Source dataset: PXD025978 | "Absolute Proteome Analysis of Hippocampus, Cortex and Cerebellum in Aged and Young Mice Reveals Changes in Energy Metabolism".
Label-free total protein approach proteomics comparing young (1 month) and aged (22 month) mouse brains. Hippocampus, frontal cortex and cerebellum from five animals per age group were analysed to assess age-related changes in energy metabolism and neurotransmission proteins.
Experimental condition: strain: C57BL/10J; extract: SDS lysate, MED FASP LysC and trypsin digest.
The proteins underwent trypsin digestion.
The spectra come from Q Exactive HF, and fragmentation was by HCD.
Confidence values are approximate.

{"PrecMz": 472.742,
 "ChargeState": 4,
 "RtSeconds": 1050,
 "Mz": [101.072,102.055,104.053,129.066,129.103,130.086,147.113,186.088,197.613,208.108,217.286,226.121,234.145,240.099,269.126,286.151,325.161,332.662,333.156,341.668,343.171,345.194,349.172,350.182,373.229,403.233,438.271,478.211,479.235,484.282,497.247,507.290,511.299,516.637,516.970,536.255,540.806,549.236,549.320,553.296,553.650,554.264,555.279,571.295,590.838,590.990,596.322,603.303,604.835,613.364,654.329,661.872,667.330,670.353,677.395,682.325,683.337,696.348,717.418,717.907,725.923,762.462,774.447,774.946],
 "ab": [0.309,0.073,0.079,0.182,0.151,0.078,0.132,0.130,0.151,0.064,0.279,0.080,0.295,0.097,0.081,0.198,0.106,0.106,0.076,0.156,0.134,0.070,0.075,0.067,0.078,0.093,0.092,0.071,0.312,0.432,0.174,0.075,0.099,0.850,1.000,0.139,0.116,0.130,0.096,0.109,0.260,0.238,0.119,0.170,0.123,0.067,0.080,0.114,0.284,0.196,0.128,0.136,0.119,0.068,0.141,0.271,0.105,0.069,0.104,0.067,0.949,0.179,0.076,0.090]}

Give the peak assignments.
101.072,imm. Q
102.055,imm. E
104.053,imm. M
129.103,y1-H2O+
130.086,y1-NH3+
147.113,y1+
234.145,y2+
349.172,y3+
478.211,y4+
540.806,b9++
596.322,b10-NH3++
603.303,y10++
604.835,b10++
667.330,y11++
670.353,b11++

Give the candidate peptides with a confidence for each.
ARQQAQIRQQMAEDSK
Confidence: firm, 99%

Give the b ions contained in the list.
b9, b10 and b11.

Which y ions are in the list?
y1, y2, y3, y4, y10 and y11.

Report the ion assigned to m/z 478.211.
m/z 478.211 represents y4+, namely the last 4 residues (EDSK), charge 1+.